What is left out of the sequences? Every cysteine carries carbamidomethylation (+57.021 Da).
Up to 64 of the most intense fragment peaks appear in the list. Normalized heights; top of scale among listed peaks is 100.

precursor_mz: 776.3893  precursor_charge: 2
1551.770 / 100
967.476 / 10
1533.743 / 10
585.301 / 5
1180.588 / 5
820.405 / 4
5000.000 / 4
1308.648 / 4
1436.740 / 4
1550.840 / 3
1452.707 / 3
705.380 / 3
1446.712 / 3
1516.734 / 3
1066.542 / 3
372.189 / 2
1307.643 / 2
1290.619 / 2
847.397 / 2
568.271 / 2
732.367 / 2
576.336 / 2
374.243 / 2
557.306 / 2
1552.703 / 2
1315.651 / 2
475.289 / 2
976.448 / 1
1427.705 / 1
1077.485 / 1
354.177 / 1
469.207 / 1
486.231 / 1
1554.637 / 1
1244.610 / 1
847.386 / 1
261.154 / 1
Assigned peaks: 1551.770 precursor, 1452.707 y12, 1315.651 y11, 1244.610 y10
Interpretation: VHALEEQLDNEVR
P(correct): 0.90
Other contenders: nothing close
Modified residues: none
Mass error: -3.1 ppm
Explained intensity: 54%
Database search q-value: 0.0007
Measured neutral mass: 1550.764 Da
Order taken from the database: L4-R13

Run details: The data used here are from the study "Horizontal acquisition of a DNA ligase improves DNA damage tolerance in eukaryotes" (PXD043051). The analysed material came from Adineta vaga. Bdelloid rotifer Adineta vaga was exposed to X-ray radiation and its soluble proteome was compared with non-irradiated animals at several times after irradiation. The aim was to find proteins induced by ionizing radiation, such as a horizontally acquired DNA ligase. Recorded for this sample: material: whole animal soluble protein extract. Digestion of the proteins employed trypsin. The measurements were made on timsTOF Pro.